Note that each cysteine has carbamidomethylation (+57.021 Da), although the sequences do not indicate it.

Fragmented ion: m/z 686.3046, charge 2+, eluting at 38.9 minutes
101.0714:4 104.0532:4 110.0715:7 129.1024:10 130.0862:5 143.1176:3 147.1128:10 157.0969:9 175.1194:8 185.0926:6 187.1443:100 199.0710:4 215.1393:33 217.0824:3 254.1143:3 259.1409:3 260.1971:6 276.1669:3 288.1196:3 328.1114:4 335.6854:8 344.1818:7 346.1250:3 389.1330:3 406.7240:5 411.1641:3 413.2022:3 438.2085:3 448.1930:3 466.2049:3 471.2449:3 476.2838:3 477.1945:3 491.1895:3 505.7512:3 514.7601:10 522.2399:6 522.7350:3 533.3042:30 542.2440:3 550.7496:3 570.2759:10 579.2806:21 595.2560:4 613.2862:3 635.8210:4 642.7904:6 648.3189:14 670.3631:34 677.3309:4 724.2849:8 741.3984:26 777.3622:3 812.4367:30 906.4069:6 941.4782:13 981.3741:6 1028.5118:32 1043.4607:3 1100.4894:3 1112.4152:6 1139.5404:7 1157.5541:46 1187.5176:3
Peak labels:
y1 +K 147.1128
y2 +L 260.1971
y5 +PCM 648.3189
y6 +E 777.3622
y7 +E 906.4069
y8 +H 1043.4607
y8 2+ 522.2399
y9 +G 1100.4894
y9 2+ 550.7496
y10 +S 1187.5176
y11 2+ +P 642.7904
b2 +SP 185.0926
b5 +SGH 466.2049
b7 +EE 724.2849
b9 +PC 981.3741
b9 2+ 491.1895
b10 +M 1112.4152
y1-H2O 129.1024
y1-NH3 130.0862
b3-H2O 254.1143
b5-H2O 448.1930
a2 157.0969
a5 438.2085
int. PCM 389.1330
int. SGHE 411.1641
immonium M 104.0532
immonium H 110.0715
Top hit: SPSGHEEPCMLK 99%
PTMs: only the fixed ones
Elemental formula: C56H90N16O20S2
Precursor mass error: -0.9 ppm
Matched intensity: 23%
Protein match: Uncharacterized protein (DPMN_118122, A0A9D4JN80)
Position in protein: 3182-3193
Observed mass: 1370.595 Da
Order taken from the database: P8-C9
Further peaks fit a co-eluting peptide: TIESEAAHGTVTR (2+, m/z 686.35): y1 175.1194, b2 215.1393, y2 276.1669, b3 344.1818, y4 476.2838, y5 533.3042, y6 670.3631, y7 741.3984, y8 812.4367, y9 941.4782, y10 1028.5118, y11 1157.5541

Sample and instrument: Organism of origin: Dreissena rostriformis bugensis. Sample details: material: digestive gland. Enzyme used for proteolysis: trypsin. Analysis was carried out on Q Exactive HF-X.